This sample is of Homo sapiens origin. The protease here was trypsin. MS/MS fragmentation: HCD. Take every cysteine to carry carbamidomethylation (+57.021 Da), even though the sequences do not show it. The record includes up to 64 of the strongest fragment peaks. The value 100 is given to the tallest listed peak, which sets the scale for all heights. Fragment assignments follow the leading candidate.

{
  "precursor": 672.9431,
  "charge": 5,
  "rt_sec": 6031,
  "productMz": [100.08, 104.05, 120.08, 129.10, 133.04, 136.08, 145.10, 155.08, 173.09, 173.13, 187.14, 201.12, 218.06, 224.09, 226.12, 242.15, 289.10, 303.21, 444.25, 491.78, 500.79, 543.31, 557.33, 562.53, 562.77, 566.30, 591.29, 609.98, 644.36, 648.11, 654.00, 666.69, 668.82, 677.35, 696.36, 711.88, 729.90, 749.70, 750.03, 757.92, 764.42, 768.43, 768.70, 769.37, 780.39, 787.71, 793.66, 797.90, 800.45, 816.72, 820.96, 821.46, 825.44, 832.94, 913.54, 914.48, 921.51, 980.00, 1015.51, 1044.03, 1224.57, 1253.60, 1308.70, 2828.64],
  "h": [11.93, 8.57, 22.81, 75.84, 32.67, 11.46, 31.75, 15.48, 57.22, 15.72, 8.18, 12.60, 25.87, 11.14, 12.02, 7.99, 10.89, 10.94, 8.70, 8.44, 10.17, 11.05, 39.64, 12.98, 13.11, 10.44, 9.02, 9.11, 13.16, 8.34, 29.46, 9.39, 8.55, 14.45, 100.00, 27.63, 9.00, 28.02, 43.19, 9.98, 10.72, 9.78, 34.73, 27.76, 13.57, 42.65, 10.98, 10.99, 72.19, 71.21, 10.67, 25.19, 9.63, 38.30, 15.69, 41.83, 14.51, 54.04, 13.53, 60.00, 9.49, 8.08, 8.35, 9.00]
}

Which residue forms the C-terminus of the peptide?
It is arginine (R).

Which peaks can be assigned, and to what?
* 696.36 = y17+++
* 800.45 = b8
* 816.72 = y21+++
* 1044.03 = y17++
* 173.09 = b2
* 980.00 = y15++
* 750.03 = y18+++ isotope
* 787.71 = y20+++
* 914.48 = y14++
* 832.94 = y13++
* 768.70 = y19+++
* 133.04 = Imm-C(cam)
* 145.10 = a2
* 749.70 = y18+++
* 711.88 = y11++
* 218.06 = GC internal
* 120.08 = Imm-F
* 173.13 = VT-CO internal
* 913.54 = b9
* 155.08 = b2-H2O
* 677.35 = y16+++
* 1015.51 = y16++
* 201.12 = VT internal
* 226.12 = b3-H2O
* 136.08 = Imm-Y
* 303.21 = y2
* 289.10 = CGA internal
* 500.79 = b10++
* 768.43 = y12++
* 1224.57 = y21++
* 609.98 = y14+++
* 591.29 = y9++
* 444.25 = KVTD internal
* 104.05 = Imm-M
* 491.78 = b10-H2O++

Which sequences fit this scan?
ATAIKVTDISGGCGAMYEIKIESEEFKEKR, 0.99